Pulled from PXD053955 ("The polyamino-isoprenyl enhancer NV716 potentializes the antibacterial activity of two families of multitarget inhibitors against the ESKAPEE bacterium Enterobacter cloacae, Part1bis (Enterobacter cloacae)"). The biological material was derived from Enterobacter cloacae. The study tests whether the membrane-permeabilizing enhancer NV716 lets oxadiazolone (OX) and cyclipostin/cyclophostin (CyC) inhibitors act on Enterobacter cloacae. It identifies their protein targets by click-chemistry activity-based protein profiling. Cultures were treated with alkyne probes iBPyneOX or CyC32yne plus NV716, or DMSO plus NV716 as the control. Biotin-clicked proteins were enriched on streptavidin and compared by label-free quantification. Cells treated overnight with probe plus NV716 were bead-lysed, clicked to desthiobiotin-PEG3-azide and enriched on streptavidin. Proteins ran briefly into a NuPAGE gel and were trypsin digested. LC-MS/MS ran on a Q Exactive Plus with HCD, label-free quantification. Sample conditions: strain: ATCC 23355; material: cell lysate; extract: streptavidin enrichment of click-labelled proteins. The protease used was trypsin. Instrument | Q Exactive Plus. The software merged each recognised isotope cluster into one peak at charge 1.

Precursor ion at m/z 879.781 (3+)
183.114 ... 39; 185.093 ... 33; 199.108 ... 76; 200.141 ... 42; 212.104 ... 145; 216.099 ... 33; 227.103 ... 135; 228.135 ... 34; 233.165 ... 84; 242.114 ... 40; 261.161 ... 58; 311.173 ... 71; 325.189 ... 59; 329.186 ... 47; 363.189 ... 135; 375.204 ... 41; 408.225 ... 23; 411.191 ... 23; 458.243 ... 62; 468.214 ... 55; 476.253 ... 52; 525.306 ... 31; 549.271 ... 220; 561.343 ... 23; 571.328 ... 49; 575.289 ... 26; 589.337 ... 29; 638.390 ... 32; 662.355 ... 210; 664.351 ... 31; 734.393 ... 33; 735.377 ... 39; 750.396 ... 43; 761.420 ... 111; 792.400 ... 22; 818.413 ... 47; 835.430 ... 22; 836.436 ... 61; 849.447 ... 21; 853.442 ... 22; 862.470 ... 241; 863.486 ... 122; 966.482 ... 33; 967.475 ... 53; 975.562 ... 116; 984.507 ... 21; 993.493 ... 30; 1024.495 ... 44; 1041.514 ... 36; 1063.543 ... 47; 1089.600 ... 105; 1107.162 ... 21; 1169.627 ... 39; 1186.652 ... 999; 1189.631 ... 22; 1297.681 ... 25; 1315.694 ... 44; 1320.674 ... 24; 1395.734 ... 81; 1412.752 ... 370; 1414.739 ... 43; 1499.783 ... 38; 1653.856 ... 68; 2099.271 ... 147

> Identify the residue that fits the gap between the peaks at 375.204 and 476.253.
The match is threonine (T): gap 101.049, residue mass 101.048.

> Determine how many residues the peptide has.
The peptide has 23 residues.

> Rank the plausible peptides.
FLNTLYTMGPSPEPNITVLWSEK
ID confidence: almost certain, 99%

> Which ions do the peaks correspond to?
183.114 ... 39 none; 185.093 ... 33 internal PS; 199.108 ... 76 internal PE-28; 200.141 ... 42 internal LN-28; 212.104 ... 145 internal PN; 216.099 ... 33 internal NT; 227.103 ... 135 internal PE; 228.135 ... 34 internal LN; 233.165 ... 84 a2; 242.114 ... 40 internal GPS; 261.161 ... 58 b2; 311.173 ... 71 internal LNT-18; 325.189 ... 59 internal PNI; 329.186 ... 47 internal LNT; 363.189 ... 135 y3; 375.204 ... 41 b3; 408.225 ... 23 none; 411.191 ... 23 internal PSPE; 458.243 ... 62 b4-18; 468.214 ... 55 none; 476.253 ... 52 b4; 525.306 ... 31 internal PNITV; 549.271 ... 220 y4; 561.343 ... 23 a5; 571.328 ... 49 b5-18; 575.289 ... 26 none; 589.337 ... 29 b5; 638.390 ... 32 internal PNITVL; 662.355 ... 210 y5; 664.351 ... 31 none; 734.393 ... 33 b6-18; 735.377 ... 39 b6-17; 750.396 ... 43 y13^2+; 761.420 ... 111 y6; 792.400 ... 22 none; 818.413 ... 47 none; 835.430 ... 22 none; 836.436 ... 61 none; 849.447 ... 21 none; 853.442 ... 22 b7; 862.470 ... 241 y7; 863.486 ... 122 none; 966.482 ... 33 b8-18; 967.475 ... 53 none; 975.562 ... 116 y8; 984.507 ... 21 none; 993.493 ... 30 none; 1024.495 ... 44 b9-17; 1041.514 ... 36 b9; 1063.543 ... 47 none; 1089.600 ... 105 y9; 1107.162 ... 21 none; 1169.627 ... 39 y10-17; 1186.652 ... 999 y10; 1189.631 ... 22 none; 1297.681 ... 25 y11-18; 1315.694 ... 44 y11; 1320.674 ... 24 none; 1395.734 ... 81 y12-17; 1412.752 ... 370 y12; 1414.739 ... 43 none; 1499.783 ... 38 y13; 1653.856 ... 68 y15; 2099.271 ... 147 none

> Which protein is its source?
Formate acetyltransferase (WP5S18C02_16880, A0A6S5JQE4), residues 357 to 379 (not unique: other genes encoding it, 2).